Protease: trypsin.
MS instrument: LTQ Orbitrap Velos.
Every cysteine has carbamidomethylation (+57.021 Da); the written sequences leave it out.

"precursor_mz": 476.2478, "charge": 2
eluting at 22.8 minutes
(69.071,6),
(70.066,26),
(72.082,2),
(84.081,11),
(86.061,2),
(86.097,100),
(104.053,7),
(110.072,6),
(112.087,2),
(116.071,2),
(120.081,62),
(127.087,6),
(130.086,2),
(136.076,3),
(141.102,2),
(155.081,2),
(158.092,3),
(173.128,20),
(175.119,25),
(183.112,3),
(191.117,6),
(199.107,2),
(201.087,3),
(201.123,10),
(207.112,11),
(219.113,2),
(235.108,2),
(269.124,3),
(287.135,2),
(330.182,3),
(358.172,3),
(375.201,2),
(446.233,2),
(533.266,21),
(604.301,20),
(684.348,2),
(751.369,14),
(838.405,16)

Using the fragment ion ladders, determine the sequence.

With a charge of 2+, the precursor at m/z 476.2478 amounts to 950.481 Da as a neutral molecule.

Stepping through the y ions from the C-terminus, beginning from water plus a proton (19.018):
y1 175.119: +156.101 = R
y3 375.201: +200.082 = maybe A + E; order not shown
y4 446.233: +71.032 = A
y5 533.266: +87.033 = S
y6 604.301: +71.035 = A
y7 751.369: +147.068 = F
y8 838.405: +87.036 = S
Delta (MH+ - last y): 113.08 = L/I

The steps fix LSFASA{200.082}R, where a mass stands for residues that they leave open. Any L could be I.

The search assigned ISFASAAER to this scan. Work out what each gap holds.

AE weighs 200.080, for the gap of 200.082.
Total: 950.482 Da calculated, 950.481 Da from the precursor.

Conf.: 99%
Peak assignments:
y(1)	175.12
y(3)	375.20
y(4)	446.23
y(5)	533.27
y(6)	604.30
y(7)	751.37
y(8)	838.41
b(2)	201.12
y(1)-NH3	158.09
y(2)-NH3	287.14
y(3)-NH3	358.17
b(2)-H2O	183.11
b(3)-H2O	330.18
a(2)	173.13
int. FA-CO	191.12
int. AE	201.09
int. SF-CO	207.11
int. FA	219.11
int. SF	235.11
Imm-L/I	86.10
Imm-R-NH3	112.09
Imm-F	120.08